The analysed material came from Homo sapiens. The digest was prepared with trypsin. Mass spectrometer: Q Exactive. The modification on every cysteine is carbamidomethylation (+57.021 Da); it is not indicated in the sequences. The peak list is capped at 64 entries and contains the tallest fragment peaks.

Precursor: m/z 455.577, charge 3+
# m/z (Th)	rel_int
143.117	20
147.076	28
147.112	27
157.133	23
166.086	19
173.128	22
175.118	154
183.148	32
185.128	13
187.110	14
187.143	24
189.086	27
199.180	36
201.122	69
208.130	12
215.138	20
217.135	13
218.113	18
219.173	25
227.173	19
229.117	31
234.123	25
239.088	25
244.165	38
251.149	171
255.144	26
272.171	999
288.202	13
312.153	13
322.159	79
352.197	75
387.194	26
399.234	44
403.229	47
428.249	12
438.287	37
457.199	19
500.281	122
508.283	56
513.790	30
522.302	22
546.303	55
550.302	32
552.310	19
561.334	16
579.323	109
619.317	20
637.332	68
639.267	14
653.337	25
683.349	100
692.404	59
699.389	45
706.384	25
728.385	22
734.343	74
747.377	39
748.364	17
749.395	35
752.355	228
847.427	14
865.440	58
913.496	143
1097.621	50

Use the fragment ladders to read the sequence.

Precursor m/z = 455.577, charge = 3+, neutral mass = 1363.709 Da.

y series | from C-terminus | start H2O + H+ (19.018):
y1 175.118: +156.100 = R
y2 272.171: +97.053 = P
y3 387.194: +115.023 = D
y4 500.281: +113.087 = L/I
y6 728.385: +228.104 = a gap that may be D + L/I, or E + V, or M + P, or N + N (this step gives no order)
Mass difference, last y ion to MH+: 636.33 = residues not identified by this step

The b ions, taken from the N-terminus, build up from a proton (1.007):
b2 251.149: +250.142 = a gap that may be H + L/I (this step gives no order)
b3 352.197: +101.048 = T
b5 522.302: +170.105 = a gap that may be A + V, or G + L/I (this step gives no order)
b6 637.332: +115.030 = D
b7 752.355: +115.023 = possibly D
b8 865.440: +113.085 = L/I

So far the sequence reads [gap 250.142]T[gap 170.105]D[gap 115.023]LLDPR, with masses in place of the unread parts. I and L are not distinguished.

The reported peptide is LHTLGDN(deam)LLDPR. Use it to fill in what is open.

The gap of 250.142 is LH, calculated 250.143.
The gap of 170.105 is LG, calculated 170.106.
The gap of 115.023 is N(deam), calculated 115.027.
Its calculated mass is 1363.710 Da, and the precursor gives 1363.709.

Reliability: 0.99
Explained peaks:
175.118 y1 +R
272.171 y2 +P
387.194 y3 +D
500.281 y4 +L
728.385 y6 +N(deam)L
251.149 b2 +LH
352.197 b3 +T
522.302 b5 +LG
637.332 b6 +D
752.355 b7 +N(deam)
865.440 b8 +L
255.144 y2-NH3
619.317 b6-H2O
734.343 b7-H2O
847.427 b8-H2O
187.143 internal TL-CO
199.180 internal LL-CO
201.122 internal N(deam)L-CO
215.138 internal TL
227.173 internal LL
229.117 internal N(deam)L